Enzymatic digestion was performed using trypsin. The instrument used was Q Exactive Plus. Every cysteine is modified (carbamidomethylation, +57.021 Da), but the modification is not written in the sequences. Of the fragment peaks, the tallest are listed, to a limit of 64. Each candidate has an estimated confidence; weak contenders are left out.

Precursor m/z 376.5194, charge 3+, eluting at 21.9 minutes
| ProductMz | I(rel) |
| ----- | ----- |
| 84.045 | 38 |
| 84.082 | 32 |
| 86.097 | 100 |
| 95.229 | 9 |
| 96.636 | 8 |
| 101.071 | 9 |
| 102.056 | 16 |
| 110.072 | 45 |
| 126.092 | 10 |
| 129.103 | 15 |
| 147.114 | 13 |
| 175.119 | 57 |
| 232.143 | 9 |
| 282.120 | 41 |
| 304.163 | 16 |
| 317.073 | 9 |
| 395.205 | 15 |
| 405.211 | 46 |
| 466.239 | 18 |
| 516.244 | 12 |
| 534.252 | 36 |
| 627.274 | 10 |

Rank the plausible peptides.
SGHLAQETER
Estimated confidence: very strong

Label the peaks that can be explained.
84.045 → imm. E-H2O
86.097 → imm. L/I
101.071 → imm. Q
102.056 → imm. E
110.072 → imm. H
175.119 → y1
282.120 → b3
304.163 → y2
395.205 → b4
405.211 → y3
466.239 → b5
516.244 → y4-H2O
534.252 → y4

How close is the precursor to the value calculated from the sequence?
Against the calculated m/z of 376.5195, the error is -0.3 ppm.

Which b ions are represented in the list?
b3, b4 and b5.

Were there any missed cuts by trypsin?
Count: 0.

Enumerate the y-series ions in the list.
y1, y2, y3 and y4.